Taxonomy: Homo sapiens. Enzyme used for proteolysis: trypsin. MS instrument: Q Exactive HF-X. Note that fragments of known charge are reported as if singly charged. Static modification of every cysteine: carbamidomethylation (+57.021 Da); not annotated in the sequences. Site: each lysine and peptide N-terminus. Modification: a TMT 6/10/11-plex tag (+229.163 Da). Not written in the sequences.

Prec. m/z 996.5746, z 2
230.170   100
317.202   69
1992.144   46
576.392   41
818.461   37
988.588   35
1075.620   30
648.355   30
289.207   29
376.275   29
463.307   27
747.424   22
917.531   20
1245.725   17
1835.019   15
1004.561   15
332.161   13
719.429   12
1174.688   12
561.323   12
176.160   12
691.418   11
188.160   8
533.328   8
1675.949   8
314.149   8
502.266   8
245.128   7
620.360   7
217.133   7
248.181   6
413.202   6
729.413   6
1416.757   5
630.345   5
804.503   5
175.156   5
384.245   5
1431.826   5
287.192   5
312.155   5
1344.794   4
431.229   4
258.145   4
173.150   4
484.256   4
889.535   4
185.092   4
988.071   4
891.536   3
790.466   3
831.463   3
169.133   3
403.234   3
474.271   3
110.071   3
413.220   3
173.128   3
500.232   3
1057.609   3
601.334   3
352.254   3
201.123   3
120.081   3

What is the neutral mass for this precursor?
It is 1991.135 Da, since (m/z − 1.00728) × 2 gives that value.

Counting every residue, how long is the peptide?
The peptide has 15 residues.

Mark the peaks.
y1 +K = 376.275, y2 +S = 463.307, y3 +L = 576.392, y4 +D = 691.418, y5 +L = 804.503, y6 +S = 891.536, y7 +P = 988.588, y8 +S = 1075.620, y9 +V = 1174.688, y10 +A = 1245.725, y11 +V = 1344.794, y12 +S = 1431.826, y14 +PF = 1675.949, b1 +S = 317.202, b3 +PF = 561.323, b4 +S = 648.355, b5 +V = 747.424, b6 +A = 818.461, b7 +V = 917.531, b8 +S = 1004.561, b12 = 1416.757, y8-H2O = 1057.609, b4-H2O = 630.345, b5-H2O = 729.413, a1 = 289.207, a3 = 533.328, a4 = 620.360, a5 = 719.429, a6 = 790.466, a7 = 889.535, parent = 1992.144, SL-CO internal = 173.128, SP internal = 185.092, SL internal = 201.123, PF-CO internal = 217.133, PF internal = 245.128, SVA internal = 258.145, PFS-H2O internal = 314.149, PFS internal = 332.161, PSLD internal = 413.202, PFSV internal = 431.229, PFSVA internal = 502.266, PFSVAV internal = 601.334, imm(F) = 120.081, cleaved tag = 230.170

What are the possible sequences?
SPFSVAVSPSLDLSK (prob. 99%)